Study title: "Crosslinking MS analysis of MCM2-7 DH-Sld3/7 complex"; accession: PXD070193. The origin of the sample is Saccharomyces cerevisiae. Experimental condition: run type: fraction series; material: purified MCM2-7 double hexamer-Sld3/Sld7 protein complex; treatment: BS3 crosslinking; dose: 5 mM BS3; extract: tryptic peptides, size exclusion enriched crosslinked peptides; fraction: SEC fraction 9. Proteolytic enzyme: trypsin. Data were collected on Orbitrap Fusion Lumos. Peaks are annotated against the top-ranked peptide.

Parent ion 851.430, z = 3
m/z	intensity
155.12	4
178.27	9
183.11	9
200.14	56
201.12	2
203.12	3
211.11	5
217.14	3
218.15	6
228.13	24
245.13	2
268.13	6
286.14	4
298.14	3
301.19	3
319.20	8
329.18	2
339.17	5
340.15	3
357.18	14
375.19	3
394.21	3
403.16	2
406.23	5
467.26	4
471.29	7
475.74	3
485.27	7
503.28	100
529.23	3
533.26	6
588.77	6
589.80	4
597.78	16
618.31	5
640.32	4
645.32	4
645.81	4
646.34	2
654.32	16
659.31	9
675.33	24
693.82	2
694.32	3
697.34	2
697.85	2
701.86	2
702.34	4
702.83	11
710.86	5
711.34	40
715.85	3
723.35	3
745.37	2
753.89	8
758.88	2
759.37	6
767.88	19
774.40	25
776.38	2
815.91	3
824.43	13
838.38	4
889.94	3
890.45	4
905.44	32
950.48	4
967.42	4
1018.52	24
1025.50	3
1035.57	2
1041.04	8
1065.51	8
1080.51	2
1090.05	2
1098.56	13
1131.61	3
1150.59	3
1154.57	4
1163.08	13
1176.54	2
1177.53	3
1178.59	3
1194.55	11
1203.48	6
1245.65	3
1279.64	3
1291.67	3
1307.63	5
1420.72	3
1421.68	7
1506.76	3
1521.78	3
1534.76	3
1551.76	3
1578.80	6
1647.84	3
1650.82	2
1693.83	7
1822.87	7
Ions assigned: 218.15: y(2), 319.20: y(3), 406.23: y(4), 503.28: y(5), 618.31: y(6), 675.33: y(7), 774.40: y(8), 905.44: y(9), 1018.52: y(10), 1131.61: y(11), 1245.65: y(12), 1041.04: y(20)++, 1098.56: y(21)++, 1163.08: y(22)++, 228.13: b(2), 357.18: b(3), 529.23: b(5), 1194.55: b(11), 597.78: b(11)++, 1307.63: b(12), 654.32: b(12)++, 1421.68: b(13), 711.34: b(13)++, 1534.76: b(14), 767.88: b(14)++, 1647.84: b(15), 824.43: b(15)++, 889.94: b(16)++, 1025.50: b(19)++, 201.12: y(2)-NH3, 301.19: y(3)-H2O, 485.27: y(5)-H2O, 1090.05: y(21)-NH3++, 1154.57: y(22)-NH3++, 211.11: b(2)-NH3, 339.17: b(3)-H2O, 340.15: b(3)-NH3, 1176.54: b(11)-H2O, 1177.53: b(11)-NH3, 588.77: b(11)-H2O++, 645.32: b(12)-H2O++, 702.34: b(13)-H2O++, 702.83: b(13)-NH3++, 758.88: b(14)-H2O++, 759.37: b(14)-NH3++, 815.91: b(15)-NH3++, 200.14: a(2), 329.18: a(3), 1279.64: a(12), 1506.76: a(14), 217.14: int(LM-CO), 245.13: int(LM), 286.14: int(GDI), 403.16: int(MVGD), 645.81: b(12)-H2O++ isotope, 890.45: b(16)++ isotope
Top hit: NLEN[Deamidated]GSHLRGDINILMVGDPSTAK
Probability: 0.99
Could also be: n/a
Modifications: deamidation on N4 | Theoretical neutral mass: 2551.2701 Da | Protein match: DNA replication licensing factor MCM3 (MCM3, P24279) | Residues: 392-415 | Taxon: Saccharomyces cerevisiae | Precursor neutral mass: 2551.268 Da